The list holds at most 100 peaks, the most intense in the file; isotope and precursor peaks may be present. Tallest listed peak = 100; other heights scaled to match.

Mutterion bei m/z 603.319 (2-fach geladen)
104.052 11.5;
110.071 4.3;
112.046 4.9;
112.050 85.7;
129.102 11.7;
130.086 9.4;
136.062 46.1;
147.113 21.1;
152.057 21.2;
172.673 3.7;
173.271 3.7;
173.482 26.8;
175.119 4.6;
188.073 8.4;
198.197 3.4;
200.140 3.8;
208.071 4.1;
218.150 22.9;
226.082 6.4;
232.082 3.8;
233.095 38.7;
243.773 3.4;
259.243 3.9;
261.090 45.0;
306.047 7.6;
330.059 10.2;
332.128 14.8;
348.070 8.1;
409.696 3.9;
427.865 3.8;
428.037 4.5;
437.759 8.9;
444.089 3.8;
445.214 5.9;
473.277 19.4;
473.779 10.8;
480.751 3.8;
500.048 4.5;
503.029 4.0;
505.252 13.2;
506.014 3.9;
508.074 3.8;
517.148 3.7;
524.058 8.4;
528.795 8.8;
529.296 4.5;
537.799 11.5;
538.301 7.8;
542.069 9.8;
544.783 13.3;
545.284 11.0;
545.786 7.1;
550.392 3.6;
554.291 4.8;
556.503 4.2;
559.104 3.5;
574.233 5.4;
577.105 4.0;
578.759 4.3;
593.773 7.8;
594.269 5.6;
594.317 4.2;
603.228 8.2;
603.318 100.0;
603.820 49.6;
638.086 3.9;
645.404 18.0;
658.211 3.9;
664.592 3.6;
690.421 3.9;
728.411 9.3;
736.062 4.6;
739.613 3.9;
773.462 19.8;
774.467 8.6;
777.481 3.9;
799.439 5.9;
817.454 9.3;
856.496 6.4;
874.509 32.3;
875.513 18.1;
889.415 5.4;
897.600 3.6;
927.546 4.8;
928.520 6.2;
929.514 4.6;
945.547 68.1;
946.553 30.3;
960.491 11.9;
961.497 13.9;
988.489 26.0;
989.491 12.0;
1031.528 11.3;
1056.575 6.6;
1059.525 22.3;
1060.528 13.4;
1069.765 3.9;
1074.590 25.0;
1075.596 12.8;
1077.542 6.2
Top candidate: MEATQTRAVAK
How sure: 0.99
Elemental formula: C49H88N16O17S
Calculated mass: 1204.6234 Da
Explained intensity: 62%
Bonds covered: 9 of 10
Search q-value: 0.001
From protein: Large ribosomal subunit protein uL22 (rplV, T0D2Q6)
Protein's organism: Alicyclobacillus acidoterrestris
Residues the ladder does not order: T6-R7
Assignments: {"147.113": "y1", "218.150": "y2", "645.404": "y6", "773.462": "y7", "874.509": "y8", "437.759": "y8^2", "945.547": "y9", "473.277": "y9^2", "1074.590": "y10", "537.799": "y10^2", "261.090": "b2", "332.128": "b3", "409.696": "b7^2", "889.415": "b8", "445.214": "b8^2", "988.489": "b9", "1059.525": "b10", "129.102": "y1-H2O", "130.086": "y1-NH3", "200.140": "y2-H2O", "856.496": "y8-H2O", "928.520": "y9-NH3", "1056.575": "y10-H2O", "528.795": "y10-H2O^2", "233.095": "a2", "960.491": "a9", "1031.528": "a10", "594.317": "precursor-H2O^2", "603.318": "precursor^2", "104.052": "M immonium", "473.779": "y9^2 13C", "529.296": "y10-H2O^2 13C", "538.301": "y10^2 13C", "603.820": "precursor^2 13C", "774.467": "y7 13C", "875.513": "y8 13C", "946.553": "y9 13C", "961.497": "a9 13C", "989.491": "b9 13C", "1060.528": "b10 13C", "1075.596": "y10 13C"}

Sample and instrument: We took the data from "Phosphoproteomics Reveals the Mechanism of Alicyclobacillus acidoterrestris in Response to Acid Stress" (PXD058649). Derived from Alicyclobacillus acidoterrestris. The study asks how the juice-spoilage bacterium Alicyclobacillus acidoterrestris responds to acid stress at the level of protein phosphorylation. Log-phase cells were moved into medium at pH 2.0, 2.5, 3.0 or 4.0 (control) for 20 or 60 minutes and analysed by quantitative phosphoproteomics. Recorded for this sample: material: cells; medium: AAM medium. Proteolysis was carried out with trypsin. The instrument was Q Exactive HF, and the fragmentation method was HCD.